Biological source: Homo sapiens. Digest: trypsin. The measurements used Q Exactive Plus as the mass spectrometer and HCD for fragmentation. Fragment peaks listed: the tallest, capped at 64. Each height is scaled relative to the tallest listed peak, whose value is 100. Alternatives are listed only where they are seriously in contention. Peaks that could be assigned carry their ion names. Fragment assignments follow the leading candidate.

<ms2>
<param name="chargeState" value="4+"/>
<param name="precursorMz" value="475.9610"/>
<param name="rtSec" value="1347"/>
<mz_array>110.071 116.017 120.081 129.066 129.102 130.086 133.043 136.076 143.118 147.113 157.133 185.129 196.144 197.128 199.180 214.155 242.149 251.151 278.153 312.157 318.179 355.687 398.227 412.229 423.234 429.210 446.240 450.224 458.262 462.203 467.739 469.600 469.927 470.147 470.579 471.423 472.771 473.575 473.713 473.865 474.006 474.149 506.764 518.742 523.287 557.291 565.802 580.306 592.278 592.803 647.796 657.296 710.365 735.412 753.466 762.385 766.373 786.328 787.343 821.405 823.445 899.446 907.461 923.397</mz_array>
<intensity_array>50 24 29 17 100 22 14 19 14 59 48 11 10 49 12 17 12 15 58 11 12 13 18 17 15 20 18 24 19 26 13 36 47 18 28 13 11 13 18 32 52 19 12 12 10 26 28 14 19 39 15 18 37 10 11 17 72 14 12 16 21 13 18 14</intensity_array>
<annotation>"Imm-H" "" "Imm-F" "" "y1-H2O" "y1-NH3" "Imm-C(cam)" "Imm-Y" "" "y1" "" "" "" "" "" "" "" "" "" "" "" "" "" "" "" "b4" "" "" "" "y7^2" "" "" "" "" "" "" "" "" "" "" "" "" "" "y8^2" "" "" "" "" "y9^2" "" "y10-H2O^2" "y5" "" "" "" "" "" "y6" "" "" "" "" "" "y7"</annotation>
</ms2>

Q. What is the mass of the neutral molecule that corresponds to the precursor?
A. In daltons, 1899.815, from (m/z − 1.00728) × 4.

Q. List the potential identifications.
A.
1. KGDQC[Carbamidomethyl]EFLHEYDMTK (prob. 98%)

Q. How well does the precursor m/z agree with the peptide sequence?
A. Expected m/z 475.9606; deviation +0.9 ppm.

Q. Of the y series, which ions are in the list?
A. y1, y5, y6, y7, y8 and y9.

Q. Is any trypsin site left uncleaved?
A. 1: after K1.